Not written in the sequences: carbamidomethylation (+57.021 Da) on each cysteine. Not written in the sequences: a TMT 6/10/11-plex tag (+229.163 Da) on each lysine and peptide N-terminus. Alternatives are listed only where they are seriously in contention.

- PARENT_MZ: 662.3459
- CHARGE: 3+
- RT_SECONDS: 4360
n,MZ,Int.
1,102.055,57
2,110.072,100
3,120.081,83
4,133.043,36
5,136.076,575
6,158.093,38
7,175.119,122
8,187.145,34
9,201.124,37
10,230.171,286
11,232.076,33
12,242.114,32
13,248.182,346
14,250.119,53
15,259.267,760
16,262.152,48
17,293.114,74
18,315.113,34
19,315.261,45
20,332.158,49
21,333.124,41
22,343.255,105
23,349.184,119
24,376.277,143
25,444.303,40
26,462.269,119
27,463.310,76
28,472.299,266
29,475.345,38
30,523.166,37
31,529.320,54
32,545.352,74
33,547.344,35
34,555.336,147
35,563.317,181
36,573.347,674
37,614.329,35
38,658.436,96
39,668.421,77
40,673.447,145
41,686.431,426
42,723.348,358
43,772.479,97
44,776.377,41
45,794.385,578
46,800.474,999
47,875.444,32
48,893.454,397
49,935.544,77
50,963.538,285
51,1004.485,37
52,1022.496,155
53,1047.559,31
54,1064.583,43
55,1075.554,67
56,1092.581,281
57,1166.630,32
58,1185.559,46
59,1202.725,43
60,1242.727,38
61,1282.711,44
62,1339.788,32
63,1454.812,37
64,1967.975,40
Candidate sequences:
1. LETINYEVACTISSR (high, 99%)
Elemental formula: C82[13C]4H142N21[15N]O29S
Theoretical neutral mass: 1984.0138 Da
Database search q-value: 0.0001
Source protein: Alanine racemase 1 (alr1, P10725)
Taxon: Bacillus subtilis
Residues whose order the peaks leave open: none
Matched peaks: imm(E) (102.055); imm(C(cam)) (133.043); imm(Y) (136.076); y1-NH3+ (158.093); y1+ (175.119); internal IS (201.124); tag ion (230.171); internal AC (232.076); y2+ (262.152); internal YE (293.114); internal ACT-H2O (315.113); a1+ (315.261); y3-NH3+ (332.158); internal ACT (333.124); b1+ (343.255); y3+ (349.184); a2+ (444.303); y4+ (462.269); b2+ (472.299); a3+ (545.352); b3-H2O+ (555.336); y5+ (563.317); b3+ (573.347); a4+ (658.436); b4-H2O+ (668.421); b4+ (686.431); y6+ (723.348); a5+ (772.479); y7-H2O+ (776.377); y7+ (794.385); b5+ (800.474); y8-H2O+ (875.444); y8+ (893.454); a6+ (935.544); b6+ (963.538); y9-H2O+ (1004.485); y9+ (1022.496); a7+ (1064.583); b7-NH3+ (1075.554); b7+ (1092.581); y10+ (1185.559)

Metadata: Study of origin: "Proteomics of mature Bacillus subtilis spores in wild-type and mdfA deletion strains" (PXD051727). Taxonomy: Bacillus subtilis PY79. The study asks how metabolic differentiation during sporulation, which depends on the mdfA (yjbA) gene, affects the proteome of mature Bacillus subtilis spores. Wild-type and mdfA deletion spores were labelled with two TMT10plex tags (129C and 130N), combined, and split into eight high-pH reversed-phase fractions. Conditions of this sample: strain: PY79; material: mature spores; extract: high pH reversed-phase peptide fraction; fraction: 4. Peptides were generated by digestion with trypsin. Instrument | Orbitrap Fusion.